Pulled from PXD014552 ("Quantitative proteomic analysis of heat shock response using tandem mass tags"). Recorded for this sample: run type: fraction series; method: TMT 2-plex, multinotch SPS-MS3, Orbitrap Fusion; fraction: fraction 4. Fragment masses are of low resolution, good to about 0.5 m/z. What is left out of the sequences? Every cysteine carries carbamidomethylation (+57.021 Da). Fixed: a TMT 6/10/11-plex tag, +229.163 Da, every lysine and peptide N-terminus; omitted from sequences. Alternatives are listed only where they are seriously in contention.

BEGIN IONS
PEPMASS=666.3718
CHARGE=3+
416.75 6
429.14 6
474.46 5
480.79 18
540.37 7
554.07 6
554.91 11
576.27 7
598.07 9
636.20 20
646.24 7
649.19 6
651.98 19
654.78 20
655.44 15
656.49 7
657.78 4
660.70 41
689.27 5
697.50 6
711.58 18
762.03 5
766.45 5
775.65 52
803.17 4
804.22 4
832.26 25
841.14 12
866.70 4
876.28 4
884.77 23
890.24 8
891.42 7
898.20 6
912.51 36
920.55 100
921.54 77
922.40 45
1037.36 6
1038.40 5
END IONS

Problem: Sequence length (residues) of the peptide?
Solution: Its length is 13 residues.

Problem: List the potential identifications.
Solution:
1. SGKTQFSNLQICR (confident)

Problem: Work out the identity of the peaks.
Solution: 416.75 is b4^2; 480.79 is b5^2; 576.27 is y4; 598.07 is b7^2; 654.78 is b8^2; 689.27 is y5; 711.58 is b9^2; 775.65 is b10^2; 803.17 is y6; 841.14 is y12^2; 890.24 is y7; 1037.36 is y8

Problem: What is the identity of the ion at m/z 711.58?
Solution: The peak at m/z 711.58 is b9^2: the first 9 residues (SGKTQFSNL), charge 2+.

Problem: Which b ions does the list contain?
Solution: b4, b5, b7, b8, b9 and b10.

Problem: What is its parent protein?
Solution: Eukaryotic translation initiation factor 3 subunit B (PRT1, P06103), residues 460 to 472.

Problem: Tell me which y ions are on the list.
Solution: y4, y5, y6, y7, y8 and y12.